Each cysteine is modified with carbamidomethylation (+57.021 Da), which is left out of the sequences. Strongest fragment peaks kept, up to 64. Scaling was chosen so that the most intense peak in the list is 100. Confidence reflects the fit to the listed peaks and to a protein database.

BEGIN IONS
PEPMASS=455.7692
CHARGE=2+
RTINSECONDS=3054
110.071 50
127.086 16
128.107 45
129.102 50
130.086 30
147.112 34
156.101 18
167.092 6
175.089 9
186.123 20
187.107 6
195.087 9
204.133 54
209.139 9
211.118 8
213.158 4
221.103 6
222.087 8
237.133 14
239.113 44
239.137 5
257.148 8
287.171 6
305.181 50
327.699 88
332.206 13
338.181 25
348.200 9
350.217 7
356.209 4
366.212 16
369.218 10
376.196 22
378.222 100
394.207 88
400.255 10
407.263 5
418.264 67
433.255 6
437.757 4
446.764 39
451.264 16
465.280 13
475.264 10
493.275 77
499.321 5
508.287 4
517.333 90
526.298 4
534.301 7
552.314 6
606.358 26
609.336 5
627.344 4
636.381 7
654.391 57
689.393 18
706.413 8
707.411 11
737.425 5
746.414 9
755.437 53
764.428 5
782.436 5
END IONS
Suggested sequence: (ac)-LTHVLTGK
Probability: 0.99
PTMs: acetylation on the N-terminus; Molecular formula: C41H71N11O12; Precursor mass error: -5.0 ppm; Backbone bonds with an ion: 7 of 7; Order not fixed by the main ion series: none
Fragment annotation: imm(H) 110.071; a1 128.107; y1-H2O 129.102; y1-NH3 130.086; y1 147.112; b1 156.101; y2-H2O 186.123; y2-NH3 187.107; y2 204.133; HV-CO internal 209.139; TH-CO internal 211.118; VL internal 213.158; TH-H2O internal 221.103; HV internal 237.133; TH internal 239.113; b2-H2O 239.137; b2 257.148; y3-H2O 287.171; y3 305.181; y6^2+ 327.699; THV internal 338.181; HVL internal 350.217; a3 366.212; y7-H2O^2+ 369.218; b3-H2O 376.196; y7^2+ 378.222; b3 394.207; y4-H2O 400.255; y4 418.264; prec-H2O^2+ 446.764; THVL internal 451.264; a4 465.280; b4-H2O 475.264; b4 493.275; y5-H2O 499.321; y5 517.333; b5 606.358; y6-H2O 636.381; y6 654.391; b6-H2O 689.393; b6 707.411; y7-H2O 737.425; b7-H2O 746.414; y7 755.437; b7 764.428

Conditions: The biological material was derived from Homo sapiens. Digested with trypsin. How were the ions fragmented? By HCD.